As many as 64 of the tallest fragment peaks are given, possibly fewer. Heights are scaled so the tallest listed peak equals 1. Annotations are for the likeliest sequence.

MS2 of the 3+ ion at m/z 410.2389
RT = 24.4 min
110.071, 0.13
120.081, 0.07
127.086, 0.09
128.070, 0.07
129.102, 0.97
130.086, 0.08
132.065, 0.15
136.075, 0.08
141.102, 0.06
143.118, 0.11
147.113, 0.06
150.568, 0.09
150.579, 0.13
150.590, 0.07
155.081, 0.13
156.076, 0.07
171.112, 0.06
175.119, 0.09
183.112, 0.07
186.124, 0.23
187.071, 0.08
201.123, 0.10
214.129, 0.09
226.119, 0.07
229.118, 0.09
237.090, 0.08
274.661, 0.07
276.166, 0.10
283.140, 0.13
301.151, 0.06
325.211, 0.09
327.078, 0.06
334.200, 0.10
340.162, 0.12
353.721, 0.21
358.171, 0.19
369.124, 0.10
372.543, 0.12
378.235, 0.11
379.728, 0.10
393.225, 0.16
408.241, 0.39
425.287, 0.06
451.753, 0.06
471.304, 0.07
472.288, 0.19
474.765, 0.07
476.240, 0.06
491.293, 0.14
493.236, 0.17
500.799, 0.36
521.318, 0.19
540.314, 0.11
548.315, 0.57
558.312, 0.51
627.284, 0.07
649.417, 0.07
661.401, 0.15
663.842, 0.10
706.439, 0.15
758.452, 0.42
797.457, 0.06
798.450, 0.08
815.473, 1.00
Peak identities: 815.473 [y8] | 548.315 [y5] | 558.312 [y11^2] | 758.452 [y7] | 408.241 [y8^2] | 500.799 [y10^2] | 186.124 [internal-GK] | 358.171 [internal-DGKG] | 472.288 [y9^2] | 661.401 [y6] | 491.293 [y4] | 155.081 [internal-GP] | 372.543 [y11^3] | 143.118 [internal-IG-CO] | 201.123 [a2] | 276.166 [y2] | 379.728 [y7^2] | 334.200 [y10^3] | 175.119 [y1] | 229.118 [b2] | 127.086 [internal-GP-CO] | 798.450 [y8-NH3] | 274.661 [y5^2] | 171.112 [internal-IG] | 301.151 [internal-DGK] | 797.457 [y8-H2O]
Best match: IDGKGPIGSKTR, very high
Modifications: none
Elemental formula: C52H93N17O17
Matched intensity: 55%
Bonds covered: 10 of 11
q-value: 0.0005
Protein: ATP synthase F(1) complex subunit alpha, mitochondrial (ATP5F1A, P25705)
Residues: 158-169
Protein's organism: Homo sapiens
Observed mass: 1227.695 Da

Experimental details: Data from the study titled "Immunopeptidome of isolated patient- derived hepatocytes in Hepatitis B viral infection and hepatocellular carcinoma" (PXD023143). Taxon: Homo sapiens. Conditions of this sample: extract: HLA-I bound peptides (immunoprecipitation). These peptides were analyzed without prior protease digestion. MS instrument: Orbitrap Fusion Lumos | fragmentation: HCD.